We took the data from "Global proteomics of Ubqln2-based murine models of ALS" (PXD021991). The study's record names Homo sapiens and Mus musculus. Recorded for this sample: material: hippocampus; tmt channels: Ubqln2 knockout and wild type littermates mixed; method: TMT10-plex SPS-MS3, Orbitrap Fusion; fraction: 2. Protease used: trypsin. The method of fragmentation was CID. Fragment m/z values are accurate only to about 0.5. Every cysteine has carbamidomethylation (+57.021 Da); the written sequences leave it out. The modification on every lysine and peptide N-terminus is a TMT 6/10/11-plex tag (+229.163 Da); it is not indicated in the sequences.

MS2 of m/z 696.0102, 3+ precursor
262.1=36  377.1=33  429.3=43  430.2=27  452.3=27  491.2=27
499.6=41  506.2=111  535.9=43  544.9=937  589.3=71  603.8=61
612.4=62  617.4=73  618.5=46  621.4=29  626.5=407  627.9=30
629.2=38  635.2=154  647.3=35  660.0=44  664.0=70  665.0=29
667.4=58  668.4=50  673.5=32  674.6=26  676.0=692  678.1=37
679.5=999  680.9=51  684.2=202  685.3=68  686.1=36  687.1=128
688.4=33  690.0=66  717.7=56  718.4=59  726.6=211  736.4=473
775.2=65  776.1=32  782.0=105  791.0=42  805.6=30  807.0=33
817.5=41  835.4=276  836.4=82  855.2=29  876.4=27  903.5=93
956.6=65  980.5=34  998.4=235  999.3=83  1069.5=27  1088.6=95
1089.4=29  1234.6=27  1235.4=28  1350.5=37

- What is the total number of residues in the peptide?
  16 amino acid residues.

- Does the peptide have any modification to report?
  Yes - oxidation on M1.

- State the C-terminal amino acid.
  R, arginine.

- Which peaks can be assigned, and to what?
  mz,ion
262.1,y2
506.2,y4
635.2,y5
736.4,y6
835.4,y7
998.4,y8
499.6,y8++
1069.5,y9
627.9,y11++
589.3,b3
903.5,b6
1088.6,b8
544.9,b8++
626.5,b9++
676.0,b10++
726.6,b11++
791.0,b12++
956.6,b15++
1234.6,b9-NH3
782.0,b12-H2O++
836.4,y7 isotope
999.3,y8 isotope
1089.4,b8 isotope

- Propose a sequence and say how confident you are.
  - M[Oxidation]VIWGANAYVTEEDSR (confidence 99%)

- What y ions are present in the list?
  y2, y4, y5, y6, y7, y8, y9 and y11.

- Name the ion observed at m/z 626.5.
  That's b9++ at m/z 626.5, in other words the first 9 residues (MVIWGANAY), charge 2+.

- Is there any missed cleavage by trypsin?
  No missed sites.